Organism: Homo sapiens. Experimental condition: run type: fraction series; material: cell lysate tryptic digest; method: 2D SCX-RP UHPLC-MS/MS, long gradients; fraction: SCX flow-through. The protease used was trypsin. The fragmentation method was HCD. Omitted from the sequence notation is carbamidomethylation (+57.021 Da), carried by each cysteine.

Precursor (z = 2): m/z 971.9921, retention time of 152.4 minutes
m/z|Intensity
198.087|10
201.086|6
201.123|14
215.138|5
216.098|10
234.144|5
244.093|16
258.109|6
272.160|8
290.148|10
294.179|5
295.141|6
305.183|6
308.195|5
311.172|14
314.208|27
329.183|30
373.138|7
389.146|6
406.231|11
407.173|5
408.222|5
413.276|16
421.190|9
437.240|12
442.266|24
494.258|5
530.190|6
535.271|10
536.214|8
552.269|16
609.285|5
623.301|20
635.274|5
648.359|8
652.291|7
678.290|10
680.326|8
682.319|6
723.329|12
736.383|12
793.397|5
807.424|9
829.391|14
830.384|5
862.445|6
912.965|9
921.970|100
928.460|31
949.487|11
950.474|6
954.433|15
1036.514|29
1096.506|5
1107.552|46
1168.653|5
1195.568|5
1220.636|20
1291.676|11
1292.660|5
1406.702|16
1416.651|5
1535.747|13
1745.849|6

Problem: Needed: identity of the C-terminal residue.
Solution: Lysine (K).

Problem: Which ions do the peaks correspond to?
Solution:
b2	198.087
y2	234.144
int IAS	272.160
b3	295.141
y3	305.183
int PPI	308.195
y4	406.231
b4	408.222
int PPIE	437.240
y5	535.271
int PPIED	552.269
int PPIEDA	623.301
y6	648.359
b6	652.291
b7	723.329
y8	862.445
y18-H2O 2+	912.965
y18 2+	921.970
y9	949.487
y10	1036.514
y11	1107.552
y12	1220.636
y13	1291.676
y14	1406.702
y15	1535.747

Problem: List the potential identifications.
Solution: (carb)-GPPIEDAIASSDVLETASK 99%